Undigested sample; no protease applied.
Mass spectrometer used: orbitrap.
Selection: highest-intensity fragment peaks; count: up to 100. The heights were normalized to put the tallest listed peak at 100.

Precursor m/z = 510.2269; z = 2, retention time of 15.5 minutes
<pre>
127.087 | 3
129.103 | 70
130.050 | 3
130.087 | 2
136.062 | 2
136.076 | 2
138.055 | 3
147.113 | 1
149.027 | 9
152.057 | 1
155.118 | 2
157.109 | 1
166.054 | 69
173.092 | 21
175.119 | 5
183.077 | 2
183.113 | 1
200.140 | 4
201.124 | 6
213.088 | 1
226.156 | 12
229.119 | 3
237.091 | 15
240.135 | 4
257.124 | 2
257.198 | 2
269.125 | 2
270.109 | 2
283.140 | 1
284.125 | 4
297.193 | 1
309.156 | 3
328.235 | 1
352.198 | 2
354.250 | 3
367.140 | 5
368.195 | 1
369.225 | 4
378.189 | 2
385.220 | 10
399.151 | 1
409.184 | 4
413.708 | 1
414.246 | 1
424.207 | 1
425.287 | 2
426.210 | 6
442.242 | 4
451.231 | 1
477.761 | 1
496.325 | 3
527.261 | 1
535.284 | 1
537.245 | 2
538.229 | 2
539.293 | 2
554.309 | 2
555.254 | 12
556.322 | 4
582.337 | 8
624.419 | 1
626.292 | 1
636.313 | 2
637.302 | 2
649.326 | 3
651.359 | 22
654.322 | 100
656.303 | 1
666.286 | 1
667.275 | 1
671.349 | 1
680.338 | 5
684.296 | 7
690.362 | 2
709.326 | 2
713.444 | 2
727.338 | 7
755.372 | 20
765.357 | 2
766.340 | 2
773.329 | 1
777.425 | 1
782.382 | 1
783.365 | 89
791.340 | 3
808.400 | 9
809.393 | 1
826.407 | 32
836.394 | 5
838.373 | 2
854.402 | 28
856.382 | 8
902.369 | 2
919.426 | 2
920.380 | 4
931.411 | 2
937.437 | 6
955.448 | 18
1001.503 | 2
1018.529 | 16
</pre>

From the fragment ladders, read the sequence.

The 2+ precursor at m/z 510.2269 corresponds to a neutral mass of 1018.439 Da.

y series, C-terminal end first, starting from the mass of water plus a proton (19.018):
y1 166.054: +147.036 = M(+15.99)
y2 237.091: +71.037 = A
y ion 791.340: +554.249 = a gap, left open
y ion 920.380: +129.040 = E
Gap from the last y ion to MH+: 99.07 = V

Stepping through the b ions from the N-terminus, beginning from a proton (1.007):
b2 229.119: +228.112 = a gap consistent with D + L/I, or E + V, or M + P
b3 385.220: +156.101 = R
b4 442.242: +57.022 = G
b5 539.293: +97.051 = P
b6 654.322: +115.029 = D
b7 783.365: +129.043 = E
b8 854.402: +71.037 = A
What remains between the final b ion and the whole peptide (MH+, less water)? 147.03 = M(+15.99)

It matches VERGPDEAM(ox), which is 1018.439 Da by calculation.

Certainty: very strong, 99%
Annotated peaks:
  654.322 b6
  783.365 b7
  166.054 y1
  826.407 a8
  854.402 b8
  173.092 y2-CH4SO
  755.372 a7
  237.091 y2
  385.220 b3
  856.382 y8-CH4SO
  727.338 y7-CH4SO
  201.124 a2
  426.210 internal RGPD
  836.394 b8-H2O
  920.380 y8
  442.242 b4
  791.340 y7
  229.119 b2
  765.357 b7-H2O
  766.340 b7-NH3
  902.369 y8-H2O
  539.293 b5
  637.302 b6-NH3
  636.313 b6-H2O
  270.109 internal GPD
  213.088 internal PD
  414.246 a4
  399.151 internal GPDE
  368.195 b3-NH3
  773.329 y7-H2O